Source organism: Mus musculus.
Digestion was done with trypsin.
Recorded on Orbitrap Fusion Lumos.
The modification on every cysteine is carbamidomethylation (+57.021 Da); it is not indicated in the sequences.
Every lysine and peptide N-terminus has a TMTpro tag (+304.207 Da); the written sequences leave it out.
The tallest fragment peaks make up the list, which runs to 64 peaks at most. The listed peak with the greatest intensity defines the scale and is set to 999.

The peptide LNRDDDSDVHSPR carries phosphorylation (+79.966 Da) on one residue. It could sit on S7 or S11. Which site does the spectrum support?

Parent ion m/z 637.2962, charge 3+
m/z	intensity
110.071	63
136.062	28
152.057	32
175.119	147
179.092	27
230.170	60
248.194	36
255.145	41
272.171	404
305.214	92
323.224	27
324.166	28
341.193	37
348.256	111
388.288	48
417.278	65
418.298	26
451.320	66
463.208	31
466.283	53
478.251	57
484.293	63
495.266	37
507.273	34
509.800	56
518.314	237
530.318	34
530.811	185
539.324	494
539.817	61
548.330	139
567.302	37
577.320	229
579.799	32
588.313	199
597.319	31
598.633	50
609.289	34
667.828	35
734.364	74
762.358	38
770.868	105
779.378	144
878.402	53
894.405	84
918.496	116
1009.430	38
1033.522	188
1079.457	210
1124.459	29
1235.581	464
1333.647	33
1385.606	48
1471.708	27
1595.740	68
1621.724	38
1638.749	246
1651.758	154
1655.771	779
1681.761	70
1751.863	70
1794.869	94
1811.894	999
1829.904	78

Evidence: b9++ at 667.828, b8 at 1235.581 and b10 at 1471.708. Fits S11. Does not fit S7. Assigned site S11: LNRDDDSDVHS[Phospho]PR.

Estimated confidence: 99%
Assignments: {"Imm-H": 110.071, "y1": 175.119, "y2-NH3": 255.145, "y2": 272.171, "tag ion": 305.214, "y3-H3PO4": 341.193, "b1": 418.298, "y4-H3PO4": 478.251, "y5-H3PO4": 577.320, "b8-H2O++": 609.289, "b9++": 667.828, "b11-H3PO4++": 770.868, "y7-H3PO4": 779.378, "y8-H3PO4": 894.405, "b5": 918.496, "y9-H3PO4": 1009.430, "b6": 1033.522, "y10-H3PO4": 1124.459, "b8": 1235.581, "b10": 1471.708}